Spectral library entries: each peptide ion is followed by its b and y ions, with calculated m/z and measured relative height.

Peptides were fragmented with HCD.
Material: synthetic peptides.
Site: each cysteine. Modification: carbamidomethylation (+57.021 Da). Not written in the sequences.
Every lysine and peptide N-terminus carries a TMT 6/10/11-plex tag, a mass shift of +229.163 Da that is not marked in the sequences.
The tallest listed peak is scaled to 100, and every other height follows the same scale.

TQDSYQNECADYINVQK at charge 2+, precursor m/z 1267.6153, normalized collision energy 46
331.218 42 b1
376.276 34 y1
459.276 21 b2
504.334 21 y2
574.303 100 b3
603.403 8 y3
661.335 37 b4
717.446 7 y4
824.399 18 b5
830.530 3 y5
952.457 12 b6
993.593 1 y6
1066.500 6 b7
1195.543 3 b8
1355.573 1 b9

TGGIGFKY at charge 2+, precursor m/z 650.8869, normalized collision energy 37
182.081 3 y1
331.218 63 b1
388.239 32 b2
445.261 87 b3
539.339 76 y2
558.345 68 b4
560.350 51 b7++
615.366 66 b5
686.407 28 y3
743.429 100 y4
762.435 44 b6
856.513 18 y5
913.534 20 y6
970.556 64 y7

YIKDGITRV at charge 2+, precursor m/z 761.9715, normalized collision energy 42
274.187 5 y2
375.235 5 y3
393.234 35 b1
489.805 21 b4++
506.318 17 b2
518.316 11 b5++
545.341 100 y5
565.858 2 y8++
574.858 8 b6++
625.381 5 b7++
660.367 5 y6
703.432 6 b8++
863.576 5 b3
978.602 24 b4
1017.625 3 y7
1035.624 2 b5
1130.709 2 y8
1249.756 5 b7

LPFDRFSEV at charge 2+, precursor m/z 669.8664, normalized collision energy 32
118.086 3 y1
247.129 3 y2
334.161 1 y3
343.254 97 b1
429.755 12 b5++
440.307 2 b2
498.743 2 y8++
503.290 4 b6++
546.806 4 b7++
587.375 6 b3
611.327 30 b8++
637.330 33 y5
702.402 30 b4
899.426 4 y7
996.479 100 y8

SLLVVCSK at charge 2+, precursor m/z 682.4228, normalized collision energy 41
317.202 64 b1
376.276 21 y1
430.286 75 b2
463.308 28 y2
543.370 100 b3
623.338 54 y3
642.439 74 b4
722.407 54 y4
741.507 30 b5
821.475 34 y5
901.538 7 b6
934.559 19 y6
988.570 2 b7
1047.643 9 y7

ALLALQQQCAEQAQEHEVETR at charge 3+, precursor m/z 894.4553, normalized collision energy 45
175.119 15 y1
276.167 25 y2
301.207 42 b1
405.209 4 y3
414.291 67 b2
504.278 10 y4
527.375 79 b3
598.413 100 b4
633.320 6 y5
711.497 24 b5
770.379 7 y6
839.555 8 b6
899.422 2 y7
967.614 2 b7
1027.480 1 y8
1098.517 2 y9

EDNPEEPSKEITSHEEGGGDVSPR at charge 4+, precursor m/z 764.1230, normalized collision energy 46
175.119 14 y1
272.172 16 y2
359.213 21 b1
458.272 54 y4
474.240 66 b2
570.257 4 y11++
573.299 2 y5
588.283 100 b3
630.321 3 y6
685.335 6 b4
687.342 5 y7
742.885 5 b9++
744.363 26 y8
807.407 15 b10++
814.378 21 b5
863.949 4 b11++
873.406 20 y9
914.472 3 b12++
943.421 18 b6
957.988 1 b13++
1002.449 15 y10
1026.518 3 b14++
1127.505 1 b8
1139.508 2 y11
1226.540 3 y12
1327.587 3 y13

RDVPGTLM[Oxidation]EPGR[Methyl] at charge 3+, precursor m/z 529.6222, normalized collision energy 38
172.108 23 y3++
189.135 25 y1
193.639 3 b1++
246.156 4 y2
251.153 91 b2++
300.687 14 b3++
310.147 3 y5++
343.209 100 y3
349.213 10 b4++
377.724 11 b5++
428.248 31 b6++
472.251 25 y4
484.790 31 b7++
501.298 14 b2
558.308 10 b8++
600.367 7 b3
619.287 17 y5
622.829 7 b9++
699.866 2 b11++
732.371 4 y6
754.441 5 b5
833.419 2 y7
855.489 10 b6
968.573 3 b7
987.493 2 y9
1086.561 2 y10

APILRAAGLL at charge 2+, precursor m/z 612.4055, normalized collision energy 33
132.102 4 y1
245.186 6 y2
301.207 100 b1
302.207 10 y3
390.768 18 b5++
398.260 1 b2
426.287 6 b6++
461.805 5 b7++
462.305 5 y9++
490.316 9 b8++
511.344 9 b3
546.858 34 b9++
600.383 3 y6
624.428 7 b4
713.467 3 y7
826.551 1 y8
923.604 76 y9